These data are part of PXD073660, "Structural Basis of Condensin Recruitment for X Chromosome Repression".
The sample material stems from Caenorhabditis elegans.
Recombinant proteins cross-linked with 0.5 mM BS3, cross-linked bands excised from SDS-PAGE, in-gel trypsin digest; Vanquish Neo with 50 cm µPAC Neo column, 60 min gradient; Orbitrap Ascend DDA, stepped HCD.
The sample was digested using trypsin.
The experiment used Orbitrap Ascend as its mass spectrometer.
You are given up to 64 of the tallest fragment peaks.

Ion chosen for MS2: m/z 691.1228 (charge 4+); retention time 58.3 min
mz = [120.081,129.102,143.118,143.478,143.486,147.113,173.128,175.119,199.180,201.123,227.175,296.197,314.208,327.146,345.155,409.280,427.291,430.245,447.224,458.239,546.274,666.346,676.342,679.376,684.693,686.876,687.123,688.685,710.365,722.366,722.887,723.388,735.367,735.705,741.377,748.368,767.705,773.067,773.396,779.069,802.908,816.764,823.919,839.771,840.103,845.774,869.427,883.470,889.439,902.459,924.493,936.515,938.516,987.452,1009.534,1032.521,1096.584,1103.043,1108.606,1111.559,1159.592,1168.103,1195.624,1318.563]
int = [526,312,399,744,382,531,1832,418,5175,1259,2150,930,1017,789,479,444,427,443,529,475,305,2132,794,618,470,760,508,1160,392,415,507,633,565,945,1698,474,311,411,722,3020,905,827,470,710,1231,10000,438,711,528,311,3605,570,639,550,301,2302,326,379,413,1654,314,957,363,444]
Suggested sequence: IISILGTPTKLENEQDAYS(+27.99)RPLFK
Match probability: 0.80
Observed mass: 2760.462 Da
Fragment ions: 120.08 F immonium; 129.10 y1-18; 147.11 y1; 173.13 internal-IS-28; 199.18 a2; 201.12 internal-IS; 227.18 b2; 296.20 b3-18; 314.21 b3; 409.28 b4-18; 427.29 b4; 688.69 y17^3; 722.37 y18^3; 741.38 y19^3; 748.37 y12^2; 779.07 y20^3; 816.76 y21^3; 845.77 y22^3; 869.43 y14^2; 883.47 y23^3; 938.52 y7; 1032.52 y17^2; 1103.04 y19-17^2; 1111.56 y19^2; 1159.59 y20-17^2; 1168.10 y20^2